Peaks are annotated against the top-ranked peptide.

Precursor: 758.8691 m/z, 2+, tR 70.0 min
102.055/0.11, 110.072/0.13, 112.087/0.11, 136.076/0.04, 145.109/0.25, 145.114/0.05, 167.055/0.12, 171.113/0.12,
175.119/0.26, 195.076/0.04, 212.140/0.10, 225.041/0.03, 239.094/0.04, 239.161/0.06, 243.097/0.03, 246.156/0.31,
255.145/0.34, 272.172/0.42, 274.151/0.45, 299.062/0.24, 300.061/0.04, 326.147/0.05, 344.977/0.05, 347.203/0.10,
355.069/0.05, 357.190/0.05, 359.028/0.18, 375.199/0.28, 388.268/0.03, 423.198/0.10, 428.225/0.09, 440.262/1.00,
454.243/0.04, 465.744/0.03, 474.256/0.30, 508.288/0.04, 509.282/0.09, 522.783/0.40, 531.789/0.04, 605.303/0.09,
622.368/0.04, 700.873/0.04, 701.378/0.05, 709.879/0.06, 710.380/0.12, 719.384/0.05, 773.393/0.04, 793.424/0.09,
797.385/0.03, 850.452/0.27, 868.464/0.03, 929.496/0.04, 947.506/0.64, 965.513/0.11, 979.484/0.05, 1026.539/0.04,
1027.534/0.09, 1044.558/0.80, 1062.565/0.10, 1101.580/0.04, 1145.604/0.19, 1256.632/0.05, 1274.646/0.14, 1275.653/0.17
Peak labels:
175.119,y1
272.172,y2
440.262,y4
274.151,b1
375.199,b2
797.385,b7
255.145,y2-17
509.282,y5-98
622.368,y6-98
793.424,y8-98
850.452,y9-98
947.506,y10-98
474.256,y10-98^2+
1044.558,y11-98
522.783,y11-98^2+
1145.604,y12-98
357.190,b2-18
454.243,b3-18
246.156,a1
347.203,a2
709.879,p-98^2+
326.147,int. PGGN
423.198,int. PPGGN
102.055,E immonium
112.087,R-17 immonium
145.109,cleaved tag
Rank 1: [+144.1021]-ETPPGGNLS[+79.9663]PAPR
Est. probability: 0.99
Also possible: none close
Modifications: an iTRAQ 4-plex tag on the N-terminus and phosphorylation on S9; Molecular formula: C59[13C]3H102N18[15N]O23P; Theoretical neutral mass: 1515.7205 Da; Error: +2.1 ppm; Matched intensity: 71%; Bonds covered: 6 of 12; From protein: Protein PRRC2A (Prrc2a, Q7TSC1); Protein positions: 994-1006; Protein's organism: Mus musculus; Observed mass: 1515.724 Da; Stretches of unproven order: P3-N7, L8-S9, P10-A11

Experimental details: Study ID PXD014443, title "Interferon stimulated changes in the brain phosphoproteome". The analysed material came from Mus musculus. The sample: material: primary astrocytes; extract: singly phosphorylated peptides; fraction: 2. The protease used was trypsin. Data acquired on Q Exactive.